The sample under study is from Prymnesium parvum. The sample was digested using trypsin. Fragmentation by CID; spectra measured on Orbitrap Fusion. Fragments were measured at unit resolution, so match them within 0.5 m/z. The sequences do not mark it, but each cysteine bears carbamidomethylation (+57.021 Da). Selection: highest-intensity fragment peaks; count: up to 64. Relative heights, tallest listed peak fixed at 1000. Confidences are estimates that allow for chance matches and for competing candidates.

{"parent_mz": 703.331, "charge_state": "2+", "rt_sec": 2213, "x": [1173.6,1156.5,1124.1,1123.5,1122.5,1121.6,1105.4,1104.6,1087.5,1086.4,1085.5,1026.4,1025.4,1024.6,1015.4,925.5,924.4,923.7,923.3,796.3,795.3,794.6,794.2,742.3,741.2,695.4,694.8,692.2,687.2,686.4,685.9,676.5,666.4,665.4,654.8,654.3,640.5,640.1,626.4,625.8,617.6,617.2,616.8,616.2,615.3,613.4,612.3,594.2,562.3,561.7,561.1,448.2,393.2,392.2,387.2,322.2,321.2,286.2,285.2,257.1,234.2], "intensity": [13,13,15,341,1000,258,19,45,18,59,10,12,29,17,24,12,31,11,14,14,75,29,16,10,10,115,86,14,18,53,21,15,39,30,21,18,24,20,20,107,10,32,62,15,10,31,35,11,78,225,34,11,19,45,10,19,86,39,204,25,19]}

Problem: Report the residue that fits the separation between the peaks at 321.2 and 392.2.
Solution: The difference is 71.0, which corresponds to alanine (A), residue mass 71.0.

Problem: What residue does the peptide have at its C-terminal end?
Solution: K (lysine).

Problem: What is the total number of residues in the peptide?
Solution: It contains 13 residues.

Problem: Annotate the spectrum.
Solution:
mz,ion
234.2,y2
257.1,a3
285.2,b3
321.2,y3
392.2,y4
561.7,y10++
612.3,b6
665.4,y6
1104.6,y10-NH3
1105.4,y10-NH3 13C
1121.6,y10

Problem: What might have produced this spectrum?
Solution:
- VGQPTEECLASSK	99%